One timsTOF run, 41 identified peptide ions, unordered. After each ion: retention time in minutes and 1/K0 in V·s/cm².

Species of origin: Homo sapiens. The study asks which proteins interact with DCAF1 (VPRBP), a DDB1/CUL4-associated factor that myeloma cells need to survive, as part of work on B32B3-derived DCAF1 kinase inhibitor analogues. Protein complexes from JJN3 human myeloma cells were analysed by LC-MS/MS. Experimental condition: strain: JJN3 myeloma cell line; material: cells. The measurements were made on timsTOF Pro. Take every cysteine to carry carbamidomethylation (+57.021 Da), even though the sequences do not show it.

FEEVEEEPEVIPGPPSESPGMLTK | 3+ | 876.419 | 91.0 min | 0.937
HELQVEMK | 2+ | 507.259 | 36.0 min | 0.853
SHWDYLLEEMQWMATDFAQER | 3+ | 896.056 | 115.1 min | 0.979
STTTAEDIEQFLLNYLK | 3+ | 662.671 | 117.0 min | 0.896
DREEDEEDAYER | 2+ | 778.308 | 36.4 min | 0.992
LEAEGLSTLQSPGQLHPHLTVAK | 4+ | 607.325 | 75.1 min | 0.905
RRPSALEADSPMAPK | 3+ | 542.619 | 39.6 min | 0.836
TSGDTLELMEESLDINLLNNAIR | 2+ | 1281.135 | 114.4 min | 1.341
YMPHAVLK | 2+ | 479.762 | 39.6 min | 0.833
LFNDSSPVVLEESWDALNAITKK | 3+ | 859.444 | 109.3 min | 1.102
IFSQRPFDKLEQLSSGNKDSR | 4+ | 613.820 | 68.5 min | 0.876
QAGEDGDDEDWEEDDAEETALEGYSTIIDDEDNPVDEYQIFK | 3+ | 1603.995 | 113.5 min | 1.259
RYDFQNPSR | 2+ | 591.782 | 37.0 min | 0.873
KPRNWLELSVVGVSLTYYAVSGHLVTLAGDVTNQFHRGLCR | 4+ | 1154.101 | 115.2 min | 1.195
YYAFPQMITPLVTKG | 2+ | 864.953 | 100.8 min | 1.110
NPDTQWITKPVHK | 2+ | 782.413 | 46.3 min | 1.056
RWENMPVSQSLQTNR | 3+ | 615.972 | 58.7 min | 0.799
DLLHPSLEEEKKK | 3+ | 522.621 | 43.9 min | 0.787
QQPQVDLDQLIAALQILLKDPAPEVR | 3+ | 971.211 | 118.8 min | 1.180
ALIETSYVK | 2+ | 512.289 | 57.3 min | 0.850
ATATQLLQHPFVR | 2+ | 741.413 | 68.4 min | 1.034
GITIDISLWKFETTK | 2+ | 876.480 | 99.4 min | 1.158
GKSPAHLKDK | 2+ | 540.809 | 11.6 min | 0.862
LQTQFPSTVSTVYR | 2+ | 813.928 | 74.2 min | 1.039
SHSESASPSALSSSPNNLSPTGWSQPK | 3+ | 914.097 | 69.0 min | 0.960
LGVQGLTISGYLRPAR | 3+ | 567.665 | 86.2 min | 0.887
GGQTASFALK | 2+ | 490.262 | 45.2 min | 0.824
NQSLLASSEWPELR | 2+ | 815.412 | 90.5 min | 1.051
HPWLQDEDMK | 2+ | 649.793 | 50.0 min | 0.943
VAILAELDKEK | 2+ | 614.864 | 65.5 min | 0.966
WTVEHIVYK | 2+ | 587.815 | 59.7 min | 0.895
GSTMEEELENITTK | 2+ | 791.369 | 82.7 min | 1.018
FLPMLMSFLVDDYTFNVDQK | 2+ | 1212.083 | 118.8 min | 1.300
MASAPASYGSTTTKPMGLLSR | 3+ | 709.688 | 68.4 min | 0.883
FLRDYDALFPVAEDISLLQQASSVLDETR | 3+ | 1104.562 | 118.7 min | 1.108
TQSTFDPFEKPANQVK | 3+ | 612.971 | 61.4 min | 0.853
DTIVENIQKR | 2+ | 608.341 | 44.7 min | 0.916
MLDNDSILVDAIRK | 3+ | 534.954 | 82.3 min | 0.841
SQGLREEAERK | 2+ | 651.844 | 66.6 min | 0.934
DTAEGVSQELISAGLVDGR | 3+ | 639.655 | 95.1 min | 0.923
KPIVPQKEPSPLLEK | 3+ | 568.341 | 48.7 min | 0.857